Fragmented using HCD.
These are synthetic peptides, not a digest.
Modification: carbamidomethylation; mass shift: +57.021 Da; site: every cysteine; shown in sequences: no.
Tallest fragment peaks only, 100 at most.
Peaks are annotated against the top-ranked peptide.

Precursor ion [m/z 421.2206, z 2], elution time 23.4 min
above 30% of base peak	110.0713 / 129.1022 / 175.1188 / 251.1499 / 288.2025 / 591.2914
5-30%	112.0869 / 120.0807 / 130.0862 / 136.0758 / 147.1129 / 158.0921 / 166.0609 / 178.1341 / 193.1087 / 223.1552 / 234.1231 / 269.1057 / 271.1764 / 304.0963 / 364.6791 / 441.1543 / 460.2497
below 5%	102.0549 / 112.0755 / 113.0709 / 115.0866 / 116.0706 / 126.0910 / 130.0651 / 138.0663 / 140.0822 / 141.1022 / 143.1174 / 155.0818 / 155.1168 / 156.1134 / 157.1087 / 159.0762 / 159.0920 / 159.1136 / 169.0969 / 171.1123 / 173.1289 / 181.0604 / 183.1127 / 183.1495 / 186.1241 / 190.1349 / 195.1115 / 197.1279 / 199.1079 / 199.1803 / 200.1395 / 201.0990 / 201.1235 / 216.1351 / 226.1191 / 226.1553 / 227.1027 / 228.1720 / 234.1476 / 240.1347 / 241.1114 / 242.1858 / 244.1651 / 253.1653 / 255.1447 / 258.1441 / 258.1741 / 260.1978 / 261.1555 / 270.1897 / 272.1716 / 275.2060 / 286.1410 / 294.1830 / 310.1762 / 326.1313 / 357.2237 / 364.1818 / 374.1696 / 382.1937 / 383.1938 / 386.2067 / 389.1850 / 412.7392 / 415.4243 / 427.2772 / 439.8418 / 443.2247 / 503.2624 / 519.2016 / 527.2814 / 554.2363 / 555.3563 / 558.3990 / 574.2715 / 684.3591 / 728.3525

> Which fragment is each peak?
175.1188: y1, 288.2025: y2, 460.2497: y4, 591.2914: y5, 728.3525: y6, 364.6791: y6^2+, 251.1499: b2, 382.1937: b3, 554.2363: b5, 157.1087: y1-H2O, 158.0921: y1-NH3, 270.1897: y2-H2O, 271.1764: y2-NH3, 386.2067: y3-NH3, 443.2247: y4-NH3, 364.1818: b3-H2O, 223.1552: a2, 241.1114: int HM-CO, 269.1057: int HM, 286.1410: int GDL, 304.0963: int MGD, 441.1543: int HMGD, 110.0713: imm H, 112.0869: imm R-NH3

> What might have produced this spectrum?
LHMGDLR [0.95]

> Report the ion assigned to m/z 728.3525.
At m/z 728.3525 the ion is y6, which denotes the last 6 residues (HMGDLR), charge 1+.

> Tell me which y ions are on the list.
y1, y2, y4, y5 and y6.

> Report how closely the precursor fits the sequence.
m/z calculated: 421.2211. Resulting error: -1.1 ppm.